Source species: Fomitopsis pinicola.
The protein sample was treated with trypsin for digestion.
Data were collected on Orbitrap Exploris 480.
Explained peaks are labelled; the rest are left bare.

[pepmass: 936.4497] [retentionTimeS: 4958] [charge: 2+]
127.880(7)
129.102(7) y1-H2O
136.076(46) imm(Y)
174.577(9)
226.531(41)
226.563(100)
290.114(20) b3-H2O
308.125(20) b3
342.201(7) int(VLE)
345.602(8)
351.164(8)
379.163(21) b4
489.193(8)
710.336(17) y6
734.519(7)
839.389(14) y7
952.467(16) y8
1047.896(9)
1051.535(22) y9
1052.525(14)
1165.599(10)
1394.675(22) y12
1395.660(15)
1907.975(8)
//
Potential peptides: {"GSYAVDDIVLETEFEGK": 0.90}
Elemental formula: C83H126N18O31
Calculated monoisotopic mass: 1870.8836 Da
Intensity explained: 47%
Cleavages seen: 7 of 16
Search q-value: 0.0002
Order not fixed by the main ion series: G1-Y3, D6-I8, T12-K17